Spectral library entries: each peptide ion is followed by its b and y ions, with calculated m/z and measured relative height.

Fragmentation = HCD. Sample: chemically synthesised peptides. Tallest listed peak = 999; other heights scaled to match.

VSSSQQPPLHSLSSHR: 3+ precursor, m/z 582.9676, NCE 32
175.119 79 y1
187.108 111 b2
312.178 17 y2
412.212 61 y7 2+
486.242 50 y4
517.281 90 y9 2+
565.807 999 y10 2+
599.326 17 y5
686.358 121 y6
737.381 100 y13 2+
780.898 225 y14 2+
823.417 74 y7
824.414 266 y15 2+
1033.554 121 y9
1130.607 358 y10
1258.665 19 y11

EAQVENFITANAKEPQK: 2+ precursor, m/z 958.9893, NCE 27
147.113 70 y1
275.171 57 y2
329.146 559 b3
372.224 999 y3
428.214 216 b4
501.267 198 y4
557.257 156 b5
629.362 104 y5
671.299 61 b6
680.865 52 y12 2+
700.399 121 y6
745.386 109 y13 2+
794.920 179 y14 2+
814.442 224 y7
818.368 275 b7
858.949 97 y15 2+
885.479 324 y8
894.468 91 y16 2+
931.452 111 b8
986.527 775 y9
1032.500 30 b9
1099.611 552 y10
1103.537 38 b10
1217.580 54 b11
1246.679 214 y11
1288.617 42 b12
1360.722 311 y12
1489.765 404 y13
1545.754 272 b14
1588.833 160 y14

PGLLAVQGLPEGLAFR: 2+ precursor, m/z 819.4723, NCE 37
155.081 681 b2
175.119 301 y1
268.166 999 b3
381.250 224 b4
452.287 229 b5
563.330 219 y5
789.425 553 y7
959.531 527 y9
1087.589 574 y10
1186.658 486 y11
1257.695 365 y12

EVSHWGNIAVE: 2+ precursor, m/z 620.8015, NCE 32
148.060 798 y1
229.118 64 b2
247.129 779 y2
318.166 39 y3
405.680 117 b7 2+
453.209 220 b4
462.222 200 b8 2+
497.741 43 b9 2+
639.289 175 b5
696.310 104 b6
810.353 926 b7
923.437 634 b8
994.474 999 b9
1012.485 14 y9
1093.542 76 b10

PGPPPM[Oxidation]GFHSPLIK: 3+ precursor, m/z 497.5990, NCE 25
147.113 76 y1
155.081 203 b2
187.144 3 y3 2+
252.134 41 b3
260.197 23 y2
347.716 29 y6 2+
349.187 29 b4
421.250 5 y7 2+
446.240 999 b5
449.761 15 y8 2+
467.716 24 b9 2+
470.334 36 y4
511.232 23 b10 2+
557.366 45 y5
559.758 12 b11 2+
571.805 107 y10 2+
593.275 6 b6
616.300 149 b12 2+
620.331 464 y11 2+
650.297 23 b7
668.858 541 y12 2+
672.842 69 b13 2+
694.425 61 y6
697.368 597 y13 2+
797.365 6 b8
898.515 21 y8
1021.456 5 b10
1142.603 36 y10
1239.655 49 y11

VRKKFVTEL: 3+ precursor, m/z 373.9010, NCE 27
132.102 999 y1
256.177 73 b2
256.687 53 b4 2+
330.221 71 b5 2+
379.755 393 b6 2+
384.272 67 b3
430.279 615 b7 2+
494.801 987 b8 2+
512.367 101 b4
659.435 121 b5
758.504 394 b6
859.551 30 b7

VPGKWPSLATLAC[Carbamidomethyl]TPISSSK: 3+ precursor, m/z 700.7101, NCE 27
147.113 269 y1
197.128 93 b2
254.150 39 b3
321.177 56 y3
382.245 43 b4
408.209 148 y4
440.216 88 y8 2+
468.769 101 b9 2+
475.734 57 y9 2+
519.293 200 b10 2+
532.276 47 y10 2+
568.324 77 b5
575.835 155 b11 2+
582.800 58 y11 2+
611.353 83 b12 2+
618.346 653 y6
691.368 66 b13 2+
719.393 426 y7
741.892 35 b14 2+
865.493 67 b8
879.424 784 y8
933.993 32 b18 2+
936.530 119 b9
950.461 999 y9
977.509 47 b19 2+
1001.027 87 y19 2+
1037.578 185 b10
1063.545 183 y10
1164.593 124 y11
1221.699 56 b12

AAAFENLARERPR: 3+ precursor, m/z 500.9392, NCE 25
143.081 222 b2
175.119 24 y1
214.119 77 b3
214.640 24 y3 2+
272.172 16 y2
361.187 6 b4
392.730 12 y6 2+
449.272 5 y7 2+
490.230 7 b5
506.294 78 y8 2+
570.815 177 y9 2+
615.323 7 b11 2+
644.349 422 y10 2+
663.849 12 b12 2+
679.868 999 y11 2+
715.387 198 y12 2+
1073.537 8 b10

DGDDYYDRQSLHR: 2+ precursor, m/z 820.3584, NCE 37
173.056 49 b2
175.119 916 y1
288.083 165 b3
312.178 126 y2
398.730 915 y6 2+
403.110 230 b4
425.262 34 y3
456.244 31 y7 2+
512.294 116 y4
537.776 30 y8 2+
566.173 41 b5
619.307 999 y9 2+
640.353 156 y5
676.821 618 y10 2+
733.303 37 b12 2+
762.845 793 y12 2+
1328.539 95 b11
1465.598 117 b12

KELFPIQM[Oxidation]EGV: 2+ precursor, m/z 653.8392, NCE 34
118.086 213 y1
175.108 309 y2
258.145 436 b2
304.150 115 y3
308.179 82 b5 2+
364.721 46 b6 2+
371.229 336 b3
428.750 83 b7 2+
451.186 215 y4
502.268 101 b8 2+
518.297 999 b4
579.244 164 y5
692.328 24 y6
728.434 351 b6
789.381 539 y7
856.493 251 b7
936.450 64 y8
1003.528 71 b8
1132.571 45 b9
1189.592 30 b10